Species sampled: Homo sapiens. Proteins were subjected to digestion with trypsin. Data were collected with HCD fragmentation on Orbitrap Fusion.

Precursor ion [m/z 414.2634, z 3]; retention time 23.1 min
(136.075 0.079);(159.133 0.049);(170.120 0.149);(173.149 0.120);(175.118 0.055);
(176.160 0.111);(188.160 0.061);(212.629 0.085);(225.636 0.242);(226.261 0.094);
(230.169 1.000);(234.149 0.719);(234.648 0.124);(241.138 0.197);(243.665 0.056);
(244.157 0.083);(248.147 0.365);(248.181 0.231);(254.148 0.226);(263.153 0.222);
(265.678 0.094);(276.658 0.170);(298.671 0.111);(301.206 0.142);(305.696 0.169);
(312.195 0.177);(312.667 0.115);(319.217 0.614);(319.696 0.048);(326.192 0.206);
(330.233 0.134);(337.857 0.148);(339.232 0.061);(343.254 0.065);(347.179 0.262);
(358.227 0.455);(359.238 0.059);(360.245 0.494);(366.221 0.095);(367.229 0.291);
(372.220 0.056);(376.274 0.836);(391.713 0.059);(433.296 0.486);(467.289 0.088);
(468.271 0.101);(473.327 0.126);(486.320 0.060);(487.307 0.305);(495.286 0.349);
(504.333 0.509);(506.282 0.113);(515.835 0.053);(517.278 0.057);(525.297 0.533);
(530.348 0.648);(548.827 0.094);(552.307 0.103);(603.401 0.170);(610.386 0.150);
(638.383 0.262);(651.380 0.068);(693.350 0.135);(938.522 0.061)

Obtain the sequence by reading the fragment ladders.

Taking the precursor at m/z 414.2634 with its charge of 3+, we get a neutral mass of 1239.768 Da.

Beginning at water plus a proton (19.018), read the y ions from the C-terminus:
y1 376.274: +357.256 = K(+229.16)
y2 504.333: +128.059 = Q
y3 603.401: +99.068 = V
The last y ion falls 637.37 short of MH+, which corresponds to residues left unassigned

b fragments, read from the N-terminus, starting with one proton (1.007):
b1 367.229: +366.222 = H with the terminal +229.16
b2 468.271: +101.042 = T
b3 525.297: +57.026 = G
b4 638.383: +113.086 = L/I
MH+ - H2O - last b ion: 584.38 = residues left unassigned

The peptide assignment is (+229.16)-HTGLVQK(+229.16), for which the calculated mass is 1239.771 Da. The mass differences alone cannot distinguish L from I.

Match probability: 0.99
Peak labels: 225.636: b2-H2O^2+, 230.169: whole tag, 244.157: y2-NH3^2+, 254.148: b3-H2O^2+, 263.153: b3^2+, 319.696: b4^2+, 339.232: a1, 367.229: b1, 376.274: y1, 468.271: b2, 486.320: y2-H2O, 487.307: y2-NH3, 504.333: y2, 525.297: b3, 603.401: y3, 610.386: a4, 638.383: b4